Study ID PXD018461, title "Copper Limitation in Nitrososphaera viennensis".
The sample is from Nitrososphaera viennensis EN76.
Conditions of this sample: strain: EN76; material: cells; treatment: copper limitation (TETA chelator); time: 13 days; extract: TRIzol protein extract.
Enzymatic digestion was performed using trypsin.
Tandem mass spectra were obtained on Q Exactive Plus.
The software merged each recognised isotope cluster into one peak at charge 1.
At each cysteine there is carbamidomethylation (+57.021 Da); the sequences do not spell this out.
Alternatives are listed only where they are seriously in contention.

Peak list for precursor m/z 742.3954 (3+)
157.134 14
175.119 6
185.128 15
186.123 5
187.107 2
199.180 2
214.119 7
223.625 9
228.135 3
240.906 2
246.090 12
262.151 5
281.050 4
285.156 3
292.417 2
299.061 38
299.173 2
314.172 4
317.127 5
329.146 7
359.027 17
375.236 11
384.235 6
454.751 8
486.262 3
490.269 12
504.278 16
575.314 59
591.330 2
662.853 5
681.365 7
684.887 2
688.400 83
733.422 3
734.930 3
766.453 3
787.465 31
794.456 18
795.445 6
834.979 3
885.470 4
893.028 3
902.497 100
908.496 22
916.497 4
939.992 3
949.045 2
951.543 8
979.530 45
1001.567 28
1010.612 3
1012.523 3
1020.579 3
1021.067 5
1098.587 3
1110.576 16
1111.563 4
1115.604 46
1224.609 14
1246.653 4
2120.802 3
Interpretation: INRPEALNAMNVDVIAELSR (secure)
Elemental formula: C94H161N29O31S
Calculated mass: 2224.1634 Da
Matched intensity: 82%
From protein: 3-hydroxybutyryl-CoA dehydratase (NVIE_008340, A0A060HPB6)
Neutral mass: 2224.164 Da
Annotation:
- int. AL-28, 157.134
- y1, 175.119
- int. AL, 185.128
- int. NV-28, 186.123
- int. NV, 214.119
- b2, 228.135
- int. MN, 246.090
- y2, 262.151
- int. ALN, 299.173
- int. EAL, 314.172
- int. NAM, 317.127
- int. NVD, 329.146
- y3, 375.236
- b3, 384.235
- b8(2+), 454.751
- y4-18, 486.262
- b9(2+), 490.269
- y4, 504.278
- y5, 575.314
- b6, 681.365
- y6, 688.400
- a7, 766.453
- y7, 787.465
- b7, 794.456
- y8-17, 885.470
- y8, 902.497
- b8, 908.496
- a9, 951.543
- b9, 979.530
- y9, 1001.567
- y10-17, 1098.587
- b10, 1110.576
- y10, 1115.604
- b11, 1224.609
- y11, 1246.653